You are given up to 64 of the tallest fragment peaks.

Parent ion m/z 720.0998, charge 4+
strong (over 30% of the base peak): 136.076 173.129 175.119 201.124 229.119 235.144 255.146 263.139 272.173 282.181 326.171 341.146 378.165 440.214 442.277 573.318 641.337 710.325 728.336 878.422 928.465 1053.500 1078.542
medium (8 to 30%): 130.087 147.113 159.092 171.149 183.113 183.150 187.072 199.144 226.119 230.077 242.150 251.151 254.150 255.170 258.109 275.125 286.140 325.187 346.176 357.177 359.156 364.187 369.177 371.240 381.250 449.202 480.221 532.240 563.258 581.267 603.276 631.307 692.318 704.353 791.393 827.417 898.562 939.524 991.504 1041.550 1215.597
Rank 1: [+57.0215]-GDIHTFPLDLSNSAHHSLSSMMAVPR
Est. probability: 70%
Measured neutral mass: 2876.370 Da
Assignments: 175.119: y1 | 230.077: b2 | 255.146: y2-17 | 272.173: y2 | 326.171: internal-PLD | 346.176: internal-TFP | 371.240: y3 | 442.277: y4 | 480.221: b4 | 563.258: b5-18 | 573.318: y5 | 581.267: b5 | 704.353: y6 | 710.325: b6-18 | 728.336: b6 | 791.393: y7 | 878.422: y8 | 991.504: y9 | 1053.500: b9 | 1078.542: y10 | 1215.597: y11

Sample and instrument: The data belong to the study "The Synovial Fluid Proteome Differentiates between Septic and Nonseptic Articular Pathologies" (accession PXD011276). Sample organism: Equus caballus. The study profiles the equine synovial fluid proteome to find protein markers that separate septic from non-septic joint disease, and osteoarthritis from osteochondrosis. Synovial fluid from clinically diagnosed horses and from healthy abattoir joints was compared by label-free quantitative proteomics. The runs here cover the healthy, osteoarthritis and osteochondrosis groups. Experimental condition: material: synovial fluid; health: osteoarthritis; extract: ProteoMiner low-abundance protein enrichment, on-bead tryptic digest. Proteolysis was carried out with trypsin. Data were collected on Q Exactive.